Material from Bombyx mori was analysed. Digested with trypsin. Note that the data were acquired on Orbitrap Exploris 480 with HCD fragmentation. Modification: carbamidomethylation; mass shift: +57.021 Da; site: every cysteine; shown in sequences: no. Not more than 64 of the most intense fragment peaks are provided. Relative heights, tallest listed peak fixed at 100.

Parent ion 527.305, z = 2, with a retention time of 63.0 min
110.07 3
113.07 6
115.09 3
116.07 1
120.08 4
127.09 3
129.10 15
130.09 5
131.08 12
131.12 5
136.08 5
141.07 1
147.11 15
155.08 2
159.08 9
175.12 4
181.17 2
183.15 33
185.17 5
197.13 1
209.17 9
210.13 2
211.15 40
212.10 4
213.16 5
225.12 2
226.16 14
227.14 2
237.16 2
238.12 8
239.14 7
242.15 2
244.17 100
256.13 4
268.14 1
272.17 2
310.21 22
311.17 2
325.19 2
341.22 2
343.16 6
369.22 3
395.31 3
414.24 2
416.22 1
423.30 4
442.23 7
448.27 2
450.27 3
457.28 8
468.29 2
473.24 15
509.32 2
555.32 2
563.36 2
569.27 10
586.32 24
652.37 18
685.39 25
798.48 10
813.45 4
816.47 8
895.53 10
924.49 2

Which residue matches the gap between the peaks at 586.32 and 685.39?
Difference 99.07, in line with valine (V) (residue mass 99.07).

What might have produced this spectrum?
#1 GTPLVLGGDPK (very strong)

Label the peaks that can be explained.
y(1)	147.11
y(2)	244.17
y(4)	416.22
y(5)	473.24
y(6)	586.32
y(7)	685.39
y(8)	798.48
y(9)	895.53
y(9)^2	448.27
b(2)	159.08
b(3)	256.13
b(4)	369.22
b(5)	468.29
y(1)-H2O	129.10
y(1)-NH3	130.09
y(2)-H2O	226.16
y(2)-NH3	227.14
b(2)-H2O	141.07
b(3)-H2O	238.12
b(5)-H2O	450.27
b(6)-H2O	563.36
a(2)	131.08
a(4)	341.22
int. PL-CO	183.15
int. LV-CO	185.17
int. PL	211.15
int. LV	213.16
int. PLV	310.21
int. LGGD	343.16
int. PLVL	423.30